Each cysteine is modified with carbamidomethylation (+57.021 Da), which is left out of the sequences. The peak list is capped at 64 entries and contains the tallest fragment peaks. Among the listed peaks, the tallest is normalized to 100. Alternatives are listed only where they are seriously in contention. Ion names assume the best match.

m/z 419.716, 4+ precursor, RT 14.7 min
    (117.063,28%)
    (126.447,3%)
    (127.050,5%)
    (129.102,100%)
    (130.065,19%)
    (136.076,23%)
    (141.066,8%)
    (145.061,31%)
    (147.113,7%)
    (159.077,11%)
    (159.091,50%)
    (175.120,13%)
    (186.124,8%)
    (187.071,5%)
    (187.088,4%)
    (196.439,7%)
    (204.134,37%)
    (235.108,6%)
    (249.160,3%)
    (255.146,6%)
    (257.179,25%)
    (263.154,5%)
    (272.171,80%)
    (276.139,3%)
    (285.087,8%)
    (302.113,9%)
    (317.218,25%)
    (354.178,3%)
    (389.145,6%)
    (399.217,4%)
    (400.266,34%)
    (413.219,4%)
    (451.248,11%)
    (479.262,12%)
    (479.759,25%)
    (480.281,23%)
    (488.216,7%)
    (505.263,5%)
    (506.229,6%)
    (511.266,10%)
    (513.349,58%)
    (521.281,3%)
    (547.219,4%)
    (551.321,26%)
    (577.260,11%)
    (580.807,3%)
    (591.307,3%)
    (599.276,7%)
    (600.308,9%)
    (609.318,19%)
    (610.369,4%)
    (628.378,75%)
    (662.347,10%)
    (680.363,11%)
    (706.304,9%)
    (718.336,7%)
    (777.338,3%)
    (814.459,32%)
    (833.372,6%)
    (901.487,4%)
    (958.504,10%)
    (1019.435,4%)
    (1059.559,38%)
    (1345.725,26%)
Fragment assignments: 175.120 y1 +R; 272.171 y2 +P; 400.266 y3 +K; 513.349 y4 +L; 257.179 y4^2; 628.378 y5 +D; 814.459 y6 +W; 901.487 y7 +S; 451.248 y7^2; 958.504 y8 +G; 479.759 y8^2; 1059.559 y9 +T; 580.807 y10^2 +T; 609.318 y11^2 +G; 1345.725 y12 +K; 511.266 y14^3 +GE; 145.061 b2 +GS; 718.336 b8; 255.146 y2-NH3; 610.369 y5-H2O; 399.217 y6-NH3^2; 521.281 y9-H2O^2; 600.308 y11-H2O^2; 127.050 b2-H2O; 599.276 b7-H2O; 141.066 internal GT-H2O; 159.077 internal GT; 186.124 internal KG; 187.071 internal GE; 302.113 internal WD; 389.145 internal SWD; 159.091 W immonium
Peptide call: GSGEKGTTGSWDLKPR
Confidence: 99%
Modified residues: none
Formula: C71H114N22O25
Theoretical neutral mass: 1674.8325 Da
Share of listed intensity explained: 60%
Bonds covered: 13 of 15
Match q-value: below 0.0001
Observed mass: 1674.835 Da
Stretches of unproven order: G1-S2, G3-E4
Looks chimeric with: M[+15.9949]KETAEAYLGK (3+, m/z 419.54): 147.113 y1; 204.134 y2; 276.139 b2; 317.218 y3; 480.281 y4; 506.229 b4; 551.321 y5; 680.363 y6; 706.304 b6

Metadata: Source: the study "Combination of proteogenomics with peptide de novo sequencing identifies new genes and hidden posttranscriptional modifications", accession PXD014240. Sample source (organism): Sordaria macrospora. Protease for the digest: trypsin.